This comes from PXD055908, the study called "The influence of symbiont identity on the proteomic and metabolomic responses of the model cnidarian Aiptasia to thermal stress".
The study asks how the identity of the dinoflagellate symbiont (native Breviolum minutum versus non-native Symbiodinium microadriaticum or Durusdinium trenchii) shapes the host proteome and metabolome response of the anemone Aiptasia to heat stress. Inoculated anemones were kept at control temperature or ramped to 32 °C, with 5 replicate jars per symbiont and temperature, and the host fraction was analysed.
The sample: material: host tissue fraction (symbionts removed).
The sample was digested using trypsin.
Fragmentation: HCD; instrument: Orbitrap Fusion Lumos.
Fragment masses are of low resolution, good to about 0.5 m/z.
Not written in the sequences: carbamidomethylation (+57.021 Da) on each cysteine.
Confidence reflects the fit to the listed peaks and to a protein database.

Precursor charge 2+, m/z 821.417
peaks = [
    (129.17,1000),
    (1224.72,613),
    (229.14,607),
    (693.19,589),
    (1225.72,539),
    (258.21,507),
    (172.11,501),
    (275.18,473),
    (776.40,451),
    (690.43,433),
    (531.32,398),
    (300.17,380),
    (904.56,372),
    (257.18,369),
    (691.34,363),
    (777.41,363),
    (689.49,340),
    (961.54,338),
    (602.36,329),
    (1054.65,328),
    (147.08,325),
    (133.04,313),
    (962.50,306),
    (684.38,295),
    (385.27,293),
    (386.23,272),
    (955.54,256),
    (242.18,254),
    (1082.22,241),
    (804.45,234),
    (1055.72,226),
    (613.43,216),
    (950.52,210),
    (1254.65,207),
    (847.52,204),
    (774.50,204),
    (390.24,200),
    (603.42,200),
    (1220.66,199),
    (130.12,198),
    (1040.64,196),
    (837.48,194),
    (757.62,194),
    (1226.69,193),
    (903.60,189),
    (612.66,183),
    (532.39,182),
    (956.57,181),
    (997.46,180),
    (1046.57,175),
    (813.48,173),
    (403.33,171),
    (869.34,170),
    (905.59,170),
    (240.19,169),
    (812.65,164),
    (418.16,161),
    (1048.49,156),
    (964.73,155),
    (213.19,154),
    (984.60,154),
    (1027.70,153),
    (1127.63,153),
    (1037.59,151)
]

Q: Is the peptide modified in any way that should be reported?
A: No.

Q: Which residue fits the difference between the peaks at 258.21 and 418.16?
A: A gap of 159.95 fits cysteine (C) with carbamidomethylation, residue mass 160.03.

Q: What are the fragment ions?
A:
* 147.08 = y1
* 275.18 = y2
* 774.50 = y7
* 903.60 = y8
* 1040.64 = y9
* 1127.63 = y10
* 1224.72 = y11
* 693.19 = y12++
* 258.21 = b3
* 418.16 = b4
* 602.36 = b6
* 955.54 = b9
* 1254.65 = b12
* 129.17 = y1-H2O
* 257.18 = y2-H2O
* 240.19 = b3-H2O
* 390.24 = a4
* 812.65 = precursor-H2O++
* 956.57 = b9 iso1
* 1225.72 = y11 iso1

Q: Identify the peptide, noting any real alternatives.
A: TGVCPSHESLGELKK (0.99)

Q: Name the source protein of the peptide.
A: Uncharacterized protein (A0A913XSL4), residues 93 to 107.

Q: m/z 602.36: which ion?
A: At m/z 602.36: b6, corresponding to the first 6 residues (TGVCPS), charge 1+.

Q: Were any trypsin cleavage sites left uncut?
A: 1, after K14.

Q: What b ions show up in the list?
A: b3, b4, b6, b9 and b12.